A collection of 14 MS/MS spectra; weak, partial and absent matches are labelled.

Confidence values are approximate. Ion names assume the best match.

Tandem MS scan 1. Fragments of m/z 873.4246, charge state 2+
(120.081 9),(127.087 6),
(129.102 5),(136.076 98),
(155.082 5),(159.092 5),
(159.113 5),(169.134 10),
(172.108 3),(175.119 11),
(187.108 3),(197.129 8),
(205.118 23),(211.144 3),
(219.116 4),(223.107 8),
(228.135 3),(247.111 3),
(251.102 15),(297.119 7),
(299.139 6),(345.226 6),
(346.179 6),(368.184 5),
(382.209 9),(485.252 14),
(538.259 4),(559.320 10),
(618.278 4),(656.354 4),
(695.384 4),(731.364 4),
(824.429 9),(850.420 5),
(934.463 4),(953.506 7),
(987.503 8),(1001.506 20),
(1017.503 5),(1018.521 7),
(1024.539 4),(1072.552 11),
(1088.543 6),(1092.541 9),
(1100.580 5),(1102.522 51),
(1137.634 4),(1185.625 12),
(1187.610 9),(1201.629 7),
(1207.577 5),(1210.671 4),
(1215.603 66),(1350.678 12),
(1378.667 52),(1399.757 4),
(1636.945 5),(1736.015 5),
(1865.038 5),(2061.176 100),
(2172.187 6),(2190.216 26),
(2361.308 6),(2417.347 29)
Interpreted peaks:
* 205.118 = y2
* 368.184 = y3
* 485.252 = b4
* 695.384 = b6
* 824.429 = b7
* 987.503 = b8
* 1102.522 = b9
* 1215.603 = b10
* 1378.667 = b11
* 187.108 = y2-H2O
* 1187.610 = a10
* 1350.678 = a11
* 211.144 = int(PL)
* 223.107 = int(YS-CO)
* 251.102 = int(YS)
* 618.278 = int(PLEYD)
* 731.364 = int(PLEYDL)
* 120.081 = immonium F
* 136.076 = immonium Y
Ranking:
1. TFVHPLEYDLYYSV | 0.99
Modifications: none
Calculated mass: 1744.8348 Da
Intensity explained: 49%
Backbone bonds with an ion: 8 of 13
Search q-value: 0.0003
Precursor neutral mass: 1744.835 Da

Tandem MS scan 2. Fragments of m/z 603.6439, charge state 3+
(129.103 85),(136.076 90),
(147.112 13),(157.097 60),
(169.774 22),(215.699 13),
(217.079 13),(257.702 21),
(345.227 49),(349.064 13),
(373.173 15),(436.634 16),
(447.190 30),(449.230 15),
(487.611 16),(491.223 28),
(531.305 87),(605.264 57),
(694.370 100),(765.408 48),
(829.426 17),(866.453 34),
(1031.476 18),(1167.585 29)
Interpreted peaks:
* 345.227 = y3
* 531.305 = y4
* 694.370 = y5
* 765.408 = y6
* 866.453 = y7
* 1167.585 = y10
* 157.097 = b2
* 129.103 = a2
* 373.173 = int(VGDT)
* 136.076 = immonium Y
Ranking:
1. GVVGDTLTAETAYWIGR | 0.90
Modifications: none
Calculated mass: 1807.9105 Da
Intensity explained: 67%
Backbone bonds with an ion: 7 of 16
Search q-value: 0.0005
Precursor neutral mass: 1807.910 Da

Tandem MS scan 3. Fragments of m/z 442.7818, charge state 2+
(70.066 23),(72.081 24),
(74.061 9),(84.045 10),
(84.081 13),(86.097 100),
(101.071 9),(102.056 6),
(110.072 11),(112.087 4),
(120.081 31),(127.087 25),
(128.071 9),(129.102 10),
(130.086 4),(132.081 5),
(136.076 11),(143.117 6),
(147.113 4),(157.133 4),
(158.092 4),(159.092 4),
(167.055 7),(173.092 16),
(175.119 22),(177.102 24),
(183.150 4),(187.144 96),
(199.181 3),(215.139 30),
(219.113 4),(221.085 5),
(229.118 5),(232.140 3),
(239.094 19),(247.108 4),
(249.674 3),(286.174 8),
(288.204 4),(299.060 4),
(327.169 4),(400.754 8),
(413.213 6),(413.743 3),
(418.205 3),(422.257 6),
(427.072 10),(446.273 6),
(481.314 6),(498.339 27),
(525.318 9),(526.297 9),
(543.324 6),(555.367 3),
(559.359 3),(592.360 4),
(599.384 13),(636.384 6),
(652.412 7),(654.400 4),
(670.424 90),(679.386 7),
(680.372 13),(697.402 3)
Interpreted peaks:
* 175.119 = y1
* 288.204 = y2
* 498.339 = y4
* 249.674 = y4++
* 599.384 = y5
* 670.424 = y6
* 215.139 = b2
* 286.174 = b3
* 158.092 = y1-NH3
* 481.314 = y4-NH3
* 652.412 = y6-H2O
* 74.061 = a1
* 187.144 = a2
* 173.092 = int(AT)
* 70.066 = immonium P
* 86.097 = immonium L/I
* 112.087 = immonium R-NH3
Ranking:
1. TLATPLLR | 0.98
Modifications: none
Calculated mass: 883.5491 Da
Intensity explained: 55%
Backbone bonds with an ion: 5 of 7
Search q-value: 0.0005
Precursor neutral mass: 883.549 Da

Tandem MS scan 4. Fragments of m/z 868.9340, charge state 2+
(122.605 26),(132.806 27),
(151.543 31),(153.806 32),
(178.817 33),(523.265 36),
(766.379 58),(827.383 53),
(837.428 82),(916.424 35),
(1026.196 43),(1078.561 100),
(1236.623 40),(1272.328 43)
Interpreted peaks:
* 523.265 = y4
* 766.379 = y7
* 837.428 = y8
* 1078.561 = y10
* 1236.623 = y12
Ranking:
1. GAAEATSAQLATAAYNAR | 0.90
Modifications: none
Calculated mass: 1735.8489 Da
Intensity explained: 49%
Backbone bonds with an ion: 5 of 17
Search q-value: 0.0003
Precursor neutral mass: 1735.853 Da

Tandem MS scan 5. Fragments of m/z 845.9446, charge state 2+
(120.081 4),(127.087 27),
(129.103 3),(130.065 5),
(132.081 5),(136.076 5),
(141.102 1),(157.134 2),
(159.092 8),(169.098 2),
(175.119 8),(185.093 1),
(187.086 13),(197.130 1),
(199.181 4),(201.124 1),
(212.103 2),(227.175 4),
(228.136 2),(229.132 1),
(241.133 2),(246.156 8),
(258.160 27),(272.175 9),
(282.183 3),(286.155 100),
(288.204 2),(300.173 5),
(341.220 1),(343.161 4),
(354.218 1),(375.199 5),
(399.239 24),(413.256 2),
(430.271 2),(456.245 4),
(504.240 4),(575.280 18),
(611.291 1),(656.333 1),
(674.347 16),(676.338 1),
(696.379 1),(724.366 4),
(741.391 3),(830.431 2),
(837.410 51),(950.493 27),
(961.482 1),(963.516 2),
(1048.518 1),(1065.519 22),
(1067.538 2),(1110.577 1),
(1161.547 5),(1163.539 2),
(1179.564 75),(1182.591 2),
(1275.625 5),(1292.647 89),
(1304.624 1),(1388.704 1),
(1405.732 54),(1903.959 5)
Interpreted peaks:
* 175.119 = y1
* 246.156 = y2
* 375.199 = y3
* 504.240 = y4
* 575.280 = y5
* 674.347 = y6
* 837.410 = y7
* 950.493 = y8
* 1065.519 = y9
* 1179.564 = y10
* 1292.647 = y11
* 1405.732 = y12
* 286.155 = b2
* 399.239 = b3
* 741.391 = b6
* 229.132 = y2-NH3
* 656.333 = y6-H2O
* 1161.547 = y10-H2O
* 1275.625 = y11-NH3
* 1388.704 = y12-NH3
* 724.366 = b6-NH3
* 258.160 = a2
* 199.181 = int(IL-CO)
* 227.175 = int(IL)
* 228.136 = int(LN)
* 272.175 = int(WI-CO)
* 300.173 = int(WI)
* 341.220 = int(ILN)
* 343.161 = int(LND)
* 413.256 = int(WIL)
* 456.245 = int(ILND)
* 136.076 = immonium Y
* 159.092 = immonium W
Ranking:
1. VWILNDIYVAEEAR | 0.99
Modifications: none
Calculated mass: 1689.8726 Da
Intensity explained: 86%
Backbone bonds with an ion: 12 of 13
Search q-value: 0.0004
Precursor neutral mass: 1689.875 Da

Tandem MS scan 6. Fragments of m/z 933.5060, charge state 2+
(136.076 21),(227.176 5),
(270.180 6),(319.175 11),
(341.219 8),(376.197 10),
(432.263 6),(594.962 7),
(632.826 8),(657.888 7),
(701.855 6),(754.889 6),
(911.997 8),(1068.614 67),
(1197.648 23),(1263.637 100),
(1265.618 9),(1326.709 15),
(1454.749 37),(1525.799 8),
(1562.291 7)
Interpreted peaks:
* 319.175 = y3
* 432.263 = y4
* 1068.614 = y10
* 1197.648 = y11
* 1326.709 = y12
* 1454.749 = y14
* 1525.799 = y15
* 270.180 = b3
* 341.219 = b4
* 754.889 = y15-NH3++
* 227.176 = int(IL)
Ranking:
1. GIVAAGAEEPNAILQIGSR | 0.90
Modifications: none
Calculated mass: 1865.0007 Da
Intensity explained: 51%
Backbone bonds with an ion: 8 of 18
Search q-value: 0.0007
Precursor neutral mass: 1864.997 Da

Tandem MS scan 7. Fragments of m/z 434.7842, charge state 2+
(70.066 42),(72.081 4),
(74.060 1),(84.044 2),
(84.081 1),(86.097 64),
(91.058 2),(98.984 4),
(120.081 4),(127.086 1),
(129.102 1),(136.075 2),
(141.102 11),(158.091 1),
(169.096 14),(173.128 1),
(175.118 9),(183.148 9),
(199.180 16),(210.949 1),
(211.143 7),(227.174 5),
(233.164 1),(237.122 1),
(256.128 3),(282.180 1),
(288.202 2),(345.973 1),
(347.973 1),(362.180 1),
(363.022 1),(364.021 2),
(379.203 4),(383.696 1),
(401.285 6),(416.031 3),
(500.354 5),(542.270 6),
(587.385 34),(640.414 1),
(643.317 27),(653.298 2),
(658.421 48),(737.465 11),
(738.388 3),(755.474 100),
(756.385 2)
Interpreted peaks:
* 175.118 = y1
* 288.202 = y2
* 401.285 = y3
* 500.354 = y4
* 587.385 = y5
* 658.421 = y6
* 755.474 = y7
* 211.143 = b2
* 282.180 = b3
* 158.091 = y1-NH3
* 640.414 = y6-H2O
* 737.465 = y7-H2O
* 183.148 = a2
* 141.102 = int(PA-CO)
* 169.096 = int(PA)
* 199.180 = int(LL-CO)
* 227.174 = int(LL)
* 256.128 = int(PAS)
* 70.066 = immonium P
* 72.081 = immonium V
* 86.097 = immonium L/I
Ranking:
1. LPASVLLR | 0.99
Modifications: none
Calculated mass: 867.5542 Da
Intensity explained: 83%
Backbone bonds with an ion: 7 of 7
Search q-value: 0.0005
Precursor neutral mass: 867.554 Da

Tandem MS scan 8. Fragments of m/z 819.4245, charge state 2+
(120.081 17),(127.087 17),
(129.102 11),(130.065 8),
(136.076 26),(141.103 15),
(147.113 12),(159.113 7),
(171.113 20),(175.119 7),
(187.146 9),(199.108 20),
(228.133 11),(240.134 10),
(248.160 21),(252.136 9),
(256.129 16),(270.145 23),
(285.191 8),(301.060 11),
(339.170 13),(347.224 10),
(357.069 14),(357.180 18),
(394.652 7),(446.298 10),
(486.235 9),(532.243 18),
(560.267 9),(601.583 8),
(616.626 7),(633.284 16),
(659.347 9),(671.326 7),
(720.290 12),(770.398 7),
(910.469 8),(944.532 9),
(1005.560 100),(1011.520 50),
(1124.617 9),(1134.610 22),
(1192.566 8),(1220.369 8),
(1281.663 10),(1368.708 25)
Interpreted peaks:
* 147.113 = y1
* 248.160 = y2
* 347.224 = y3
* 446.298 = y4
* 1005.560 = y9
* 1134.610 = y10
* 1281.663 = y11
* 1368.708 = y12
* 199.108 = b2
* 270.145 = b3
* 357.180 = b4
* 633.284 = b6
* 1192.566 = b11
* 129.102 = y1-H2O
* 252.136 = b3-H2O
* 339.170 = b4-H2O
* 486.235 = b5-H2O
* 171.113 = a2
* 256.129 = int(PAS)
* 532.243 = int(PASFE)
* 120.081 = immonium F
* 136.076 = immonium Y
Ranking:
1. TPASFEPAIDYVVTK | 0.99
Modifications: none
Calculated mass: 1636.8348 Da
Intensity explained: 62%
Backbone bonds with an ion: 9 of 14
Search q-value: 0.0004
Precursor neutral mass: 1636.834 Da

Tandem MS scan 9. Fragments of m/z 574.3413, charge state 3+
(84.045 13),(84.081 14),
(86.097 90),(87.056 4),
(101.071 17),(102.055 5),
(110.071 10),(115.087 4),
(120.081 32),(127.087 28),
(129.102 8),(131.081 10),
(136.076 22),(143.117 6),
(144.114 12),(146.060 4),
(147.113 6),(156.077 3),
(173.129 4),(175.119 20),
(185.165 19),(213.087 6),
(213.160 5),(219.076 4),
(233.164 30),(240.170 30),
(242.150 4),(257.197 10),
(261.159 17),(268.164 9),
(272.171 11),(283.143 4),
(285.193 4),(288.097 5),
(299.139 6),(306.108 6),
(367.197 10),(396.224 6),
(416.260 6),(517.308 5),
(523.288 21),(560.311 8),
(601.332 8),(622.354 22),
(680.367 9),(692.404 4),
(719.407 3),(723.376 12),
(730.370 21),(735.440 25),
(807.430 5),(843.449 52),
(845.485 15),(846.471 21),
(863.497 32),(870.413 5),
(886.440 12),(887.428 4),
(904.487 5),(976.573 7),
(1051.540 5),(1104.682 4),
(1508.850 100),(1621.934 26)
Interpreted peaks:
* 175.119 = y1
* 719.407 = y13++
* 1508.850 = y14
* 1621.934 = y15
* 213.160 = b2
* 1051.540 = b10
* 185.165 = a2
* 84.045 = immonium E-H2O
* 86.097 = immonium L/I
* 101.071 = immonium Q
* 102.055 = immonium E
Ranking:
1. VLAERPQGEAVLLAVR | 0.80
Precursor neutral mass: 1720.002 Da

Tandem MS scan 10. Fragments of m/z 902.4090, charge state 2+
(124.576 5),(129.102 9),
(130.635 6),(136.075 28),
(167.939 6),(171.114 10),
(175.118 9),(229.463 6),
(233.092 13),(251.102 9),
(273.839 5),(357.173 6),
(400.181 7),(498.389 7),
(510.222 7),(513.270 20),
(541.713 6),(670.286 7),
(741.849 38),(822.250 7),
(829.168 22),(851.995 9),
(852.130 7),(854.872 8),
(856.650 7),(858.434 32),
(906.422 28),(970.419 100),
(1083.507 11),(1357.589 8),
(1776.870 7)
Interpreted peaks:
* 510.222 = y4
* 970.419 = y8
* 1083.507 = y9
* 741.849 = y13++
* 251.102 = b2
* 129.102 = y1-H2O
* 906.422 = y8-CH4SO
* 233.092 = b2-H2O
* 400.181 = int(PTSN)
* 513.270 = int(PTSNL)
* 136.075 = immonium Y
Ranking:
1. YSAPTSNLPSEFSEM[+15.9949]K | 0.90
Modifications: oxidation on M15
Calculated mass: 1802.8033 Da
Intensity explained: 60%
Backbone bonds with an ion: 5 of 15
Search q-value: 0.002
Precursor neutral mass: 1802.803 Da

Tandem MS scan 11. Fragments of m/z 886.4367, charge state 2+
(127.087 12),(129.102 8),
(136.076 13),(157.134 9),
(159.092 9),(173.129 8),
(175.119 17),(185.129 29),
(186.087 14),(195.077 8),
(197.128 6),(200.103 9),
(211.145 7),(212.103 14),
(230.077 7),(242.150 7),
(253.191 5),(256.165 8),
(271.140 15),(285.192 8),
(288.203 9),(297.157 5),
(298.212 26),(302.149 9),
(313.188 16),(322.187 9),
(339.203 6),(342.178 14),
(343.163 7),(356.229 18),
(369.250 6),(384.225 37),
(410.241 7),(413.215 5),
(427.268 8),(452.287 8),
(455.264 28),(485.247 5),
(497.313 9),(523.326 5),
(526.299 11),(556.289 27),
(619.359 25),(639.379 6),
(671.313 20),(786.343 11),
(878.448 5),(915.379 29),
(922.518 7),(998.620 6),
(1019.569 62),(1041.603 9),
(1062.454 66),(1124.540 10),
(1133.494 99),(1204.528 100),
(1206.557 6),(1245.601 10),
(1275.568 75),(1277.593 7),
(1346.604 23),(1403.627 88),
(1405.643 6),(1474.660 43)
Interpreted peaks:
* 175.119 = y1
* 322.187 = y2
* 485.247 = y3
* 556.289 = y4
* 671.313 = y5
* 786.343 = y6
* 915.379 = y7
* 1062.454 = y8
* 1133.494 = y9
* 1204.528 = y10
* 1275.568 = y11
* 1346.604 = y12
* 1403.627 = y13
* 1474.660 = y14
* 185.129 = b2
* 298.212 = b3
* 369.250 = b4
* 497.313 = b6
* 639.379 = b8
* 157.134 = a2
* 200.103 = int(AGA)
* 242.150 = int(IAG)
* 256.165 = int(AIA)
* 271.140 = int(AGAA)
* 313.188 = int(AIAG)
* 136.076 = immonium Y
Ranking:
1. LAIAGAAAAFEDDAYFR | 0.99
Modifications: none
Calculated mass: 1770.8577 Da
Intensity explained: 63%
Backbone bonds with an ion: 15 of 16
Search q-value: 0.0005
Precursor neutral mass: 1770.859 Da

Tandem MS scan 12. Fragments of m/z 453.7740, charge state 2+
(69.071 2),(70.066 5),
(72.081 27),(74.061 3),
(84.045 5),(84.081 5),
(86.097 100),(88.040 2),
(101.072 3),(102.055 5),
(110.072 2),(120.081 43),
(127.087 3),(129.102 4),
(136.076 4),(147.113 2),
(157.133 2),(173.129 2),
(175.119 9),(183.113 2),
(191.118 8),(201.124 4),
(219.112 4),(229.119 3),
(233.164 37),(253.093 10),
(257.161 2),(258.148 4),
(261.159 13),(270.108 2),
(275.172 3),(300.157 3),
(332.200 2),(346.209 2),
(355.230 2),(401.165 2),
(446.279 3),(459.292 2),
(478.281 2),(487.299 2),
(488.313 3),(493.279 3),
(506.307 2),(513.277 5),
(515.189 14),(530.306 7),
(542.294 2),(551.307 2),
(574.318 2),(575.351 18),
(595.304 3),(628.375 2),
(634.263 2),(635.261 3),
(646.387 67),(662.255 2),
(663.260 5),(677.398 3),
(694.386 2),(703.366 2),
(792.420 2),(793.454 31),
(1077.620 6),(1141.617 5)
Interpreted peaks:
* 175.119 = y1
* 575.351 = y5
* 646.387 = y6
* 793.454 = y7
* 261.159 = b2
* 332.200 = b3
* 257.161 = y2-NH3
* 628.375 = y6-H2O
* 233.164 = a2
* 191.118 = int(FA-CO)
* 219.112 = int(FA)
* 72.081 = immonium V
* 74.061 = immonium T
* 86.097 = immonium L/I
* 120.081 = immonium F
Ranking:
1. IFASTLVR | 0.99
Modifications: none
Calculated mass: 905.5335 Da
Intensity explained: 69%
Backbone bonds with an ion: 4 of 7
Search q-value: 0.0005
Precursor neutral mass: 905.533 Da

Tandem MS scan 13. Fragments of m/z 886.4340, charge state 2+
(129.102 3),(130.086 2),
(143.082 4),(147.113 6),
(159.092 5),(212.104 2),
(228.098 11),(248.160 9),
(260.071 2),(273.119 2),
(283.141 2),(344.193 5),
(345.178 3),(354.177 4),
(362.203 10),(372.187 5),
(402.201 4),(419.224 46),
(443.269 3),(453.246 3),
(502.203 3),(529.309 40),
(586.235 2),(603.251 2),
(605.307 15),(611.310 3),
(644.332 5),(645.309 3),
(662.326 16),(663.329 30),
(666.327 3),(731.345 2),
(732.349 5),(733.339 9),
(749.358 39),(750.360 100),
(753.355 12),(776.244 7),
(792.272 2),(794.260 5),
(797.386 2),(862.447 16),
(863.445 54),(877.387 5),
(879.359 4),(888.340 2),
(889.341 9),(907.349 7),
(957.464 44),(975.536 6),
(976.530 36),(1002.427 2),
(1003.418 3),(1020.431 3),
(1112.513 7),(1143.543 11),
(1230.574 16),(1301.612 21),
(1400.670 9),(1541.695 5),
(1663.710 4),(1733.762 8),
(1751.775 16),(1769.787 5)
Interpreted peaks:
* 529.309 = y5
* 644.332 = y6
* 957.464 = y9
* 1143.543 = y10
* 1230.574 = y11
* 1301.612 = y12
* 1400.670 = y13
* 372.187 = b5
* 354.177 = b5-H2O
* 453.246 = b6-H2O
* 611.310 = b8-H2O
* 797.386 = b9-H2O
* 344.193 = a5
* 159.092 = immonium W
Ranking:
1. GGSGLVASWPTDDPGISR | 0.90
Modifications: none
Calculated mass: 1770.8537 Da
Intensity explained: 24%
Backbone bonds with an ion: 7 of 17
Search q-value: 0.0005
Precursor neutral mass: 1770.853 Da

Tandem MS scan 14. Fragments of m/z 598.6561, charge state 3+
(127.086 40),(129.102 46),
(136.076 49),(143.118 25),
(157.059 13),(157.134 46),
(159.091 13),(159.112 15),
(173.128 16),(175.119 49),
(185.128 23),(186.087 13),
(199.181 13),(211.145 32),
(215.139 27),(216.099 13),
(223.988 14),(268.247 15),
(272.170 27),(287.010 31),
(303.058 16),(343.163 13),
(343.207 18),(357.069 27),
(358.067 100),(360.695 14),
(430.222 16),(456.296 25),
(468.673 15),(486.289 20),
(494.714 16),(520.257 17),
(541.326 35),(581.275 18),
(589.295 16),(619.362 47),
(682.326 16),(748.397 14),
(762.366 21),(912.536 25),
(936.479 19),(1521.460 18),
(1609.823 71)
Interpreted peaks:
* 175.119 = y1
* 272.170 = y2
* 343.207 = y3
* 456.296 = y4
* 619.362 = y5
* 748.397 = y6
* 1609.823 = y14
* 185.128 = b2
* 157.134 = a2
* 136.076 = immonium Y
Ranking:
1. ALPLEHGTNIEYLAPR | 0.90
Modifications: none
Calculated mass: 1792.9472 Da
Intensity explained: 33%
Backbone bonds with an ion: 7 of 15
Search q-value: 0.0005
Precursor neutral mass: 1792.946 Da

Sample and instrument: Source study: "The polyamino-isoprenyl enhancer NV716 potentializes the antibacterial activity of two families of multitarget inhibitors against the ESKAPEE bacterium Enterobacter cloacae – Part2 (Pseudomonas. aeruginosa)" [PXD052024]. Sample source (organism): Pseudomonas aeruginosa BWHPSA046. Target proteins of the cyclophostin/cyclipostin analog inhibitor probe CyC32yne were captured from a total lysate of Pseudomonas aeruginosa PAO1 by click-chemistry activity-based protein profiling. Probe-treated lysate was compared with a DMSO control lysate by label-free proteomics. Digestion was done with trypsin. Acquisition was done on Q Exactive Plus. Fragments with a clear isotope pattern were recalculated as singly charged ions.